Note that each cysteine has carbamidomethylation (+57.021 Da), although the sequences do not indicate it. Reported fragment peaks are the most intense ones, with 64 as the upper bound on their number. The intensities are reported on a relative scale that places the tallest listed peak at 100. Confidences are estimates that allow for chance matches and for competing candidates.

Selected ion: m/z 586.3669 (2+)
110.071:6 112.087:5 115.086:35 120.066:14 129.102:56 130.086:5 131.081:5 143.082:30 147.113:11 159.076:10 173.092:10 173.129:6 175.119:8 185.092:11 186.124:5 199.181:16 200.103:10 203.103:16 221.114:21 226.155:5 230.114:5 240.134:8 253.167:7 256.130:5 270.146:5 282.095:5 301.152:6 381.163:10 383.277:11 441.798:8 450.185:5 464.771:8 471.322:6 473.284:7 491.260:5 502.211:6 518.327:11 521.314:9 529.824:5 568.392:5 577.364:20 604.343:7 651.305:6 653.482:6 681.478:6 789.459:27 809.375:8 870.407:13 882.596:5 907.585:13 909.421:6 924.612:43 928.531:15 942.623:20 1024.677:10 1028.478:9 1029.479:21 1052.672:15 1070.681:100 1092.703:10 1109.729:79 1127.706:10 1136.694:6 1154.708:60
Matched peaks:
y1 +T 120.066
y4 +SRQ 491.260
y5 +I 604.343
y7 +GK 789.459
y8^2 +R 473.284
y9^2 +L 529.824
b3 +ILR 383.277
b5 +GK 568.392
b6 +I 681.478
b8 +SR 924.612
b9 +Q 1052.672
y2-18 230.114
y8-17 928.531
y8-17^2 464.771
y9-17^2 521.314
b8-17 907.585
b9-17^2 518.327
a2 199.181
a6 653.482
a9 1024.677
precursor-18^2 577.364
immonium R-17 112.087
Peptide: ILRGKISRQT
Assignment confidence: secure, 99%
Mods: none | Calculated monoisotopic mass: 1170.7197 Da | Precursor error: -0.4 ppm | Explained intensity: 28% | Backbone bonds with an ion: 7 of 9 | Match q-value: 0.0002 | Source protein: Small ribosomal subunit protein uS2 (rps-0, P46769)

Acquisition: The origin of the sample is Caenorhabditis elegans. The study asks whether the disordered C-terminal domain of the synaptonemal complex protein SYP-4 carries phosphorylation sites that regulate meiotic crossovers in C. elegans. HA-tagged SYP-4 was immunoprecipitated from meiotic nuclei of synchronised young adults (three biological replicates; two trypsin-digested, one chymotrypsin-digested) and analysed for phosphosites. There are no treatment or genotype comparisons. Sample details: strain: syp-4::ha(ie29); gfp::cosa-1(meIs8); genotype: HA-tagged SYP-4, GFP-tagged COSA-1; material: meiotic nuclei from germline; time: young adult (48 hours after L1); medium: peptone-enriched nematode growth medium with E. coli OP50; treatment: bait: anti-HA antibody (SYP-4::HA); extract: anti-HA immunoprecipitation, in-gel digestion. The digestion used chymotrypsin.